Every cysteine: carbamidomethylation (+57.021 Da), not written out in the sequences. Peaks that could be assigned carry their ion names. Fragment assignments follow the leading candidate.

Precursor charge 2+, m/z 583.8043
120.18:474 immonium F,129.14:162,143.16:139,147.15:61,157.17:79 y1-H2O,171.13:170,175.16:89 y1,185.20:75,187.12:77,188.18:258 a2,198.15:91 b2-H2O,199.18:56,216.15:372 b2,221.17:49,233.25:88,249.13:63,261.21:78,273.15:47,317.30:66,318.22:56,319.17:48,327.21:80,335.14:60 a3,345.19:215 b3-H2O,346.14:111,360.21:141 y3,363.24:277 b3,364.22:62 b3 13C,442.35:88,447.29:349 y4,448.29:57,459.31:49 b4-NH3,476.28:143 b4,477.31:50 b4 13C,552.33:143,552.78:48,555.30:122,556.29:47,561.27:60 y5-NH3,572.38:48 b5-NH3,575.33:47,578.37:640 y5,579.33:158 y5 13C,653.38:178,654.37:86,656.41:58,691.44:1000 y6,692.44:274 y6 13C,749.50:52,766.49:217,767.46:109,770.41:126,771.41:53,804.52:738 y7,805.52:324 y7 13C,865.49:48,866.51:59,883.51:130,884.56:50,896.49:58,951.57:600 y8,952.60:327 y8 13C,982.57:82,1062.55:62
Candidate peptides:
* NTFLLMSGQR: near certain, 99%
Mods: none
Calculated mass: 1165.5914 Da
Precursor error: +2.3 ppm
Matched intensity: 67%
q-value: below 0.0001
Protein match: ParB-like partition protein (Nmar_1331, A9A2I8)
Residues: 60-69
Organism: Nitrosopumilus maritimus
Precursor neutral mass: 1165.594 Da
Order taken from the database: N1-T2, G8-Q9

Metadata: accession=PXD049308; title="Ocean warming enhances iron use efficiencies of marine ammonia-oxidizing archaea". This one is from Nitrosopumilus maritimus SCM1. Experimental condition: strain: SCM1; material: whole cells; medium: trace metal clean medium with 1 mM ammonia. The digestion used trypsin. What were the spectra measured on? Orbitrap Fusion. The fragment scans are low resolution (about ±0.5 m/z).